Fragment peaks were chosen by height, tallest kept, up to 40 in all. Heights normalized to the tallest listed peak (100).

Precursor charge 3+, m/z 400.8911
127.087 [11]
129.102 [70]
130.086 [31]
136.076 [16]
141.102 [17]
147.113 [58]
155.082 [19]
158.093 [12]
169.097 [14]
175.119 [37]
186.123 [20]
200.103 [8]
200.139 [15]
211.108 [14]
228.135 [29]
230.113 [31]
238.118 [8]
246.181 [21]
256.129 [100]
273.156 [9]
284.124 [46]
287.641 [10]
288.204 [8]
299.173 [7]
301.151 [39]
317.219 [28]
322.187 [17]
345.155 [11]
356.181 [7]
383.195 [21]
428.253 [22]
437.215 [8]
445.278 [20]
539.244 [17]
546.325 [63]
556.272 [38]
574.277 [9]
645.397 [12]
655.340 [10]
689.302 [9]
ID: SK(cam)PGEVTQAVK [weak]; alternatively (cam)-SKPGEVTQAVK [very weak]
Ion assignments (first sequence):
127.09: internal-PG-CO
129.10: y1-H2O
130.09: y1-NH3
147.11: y1
155.08: internal-PG
200.10: internal-QA
230.11: internal-TQ
246.18: y2
256.13: b2-NH3
273.16: b2
284.12: internal-PGE
299.17: internal-QAV
301.15: internal-TQA
317.22: y3
383.20: internal-PGEV
428.25: y4-NH3
445.28: y4
539.24: b5-NH3
546.33: y5
556.27: b5
645.40: y6
655.34: b6

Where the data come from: The sample under study is from Bombyx mori. Protease used: trypsin. The fragmentation method was HCD, and the measurements were made on Orbitrap Exploris 480.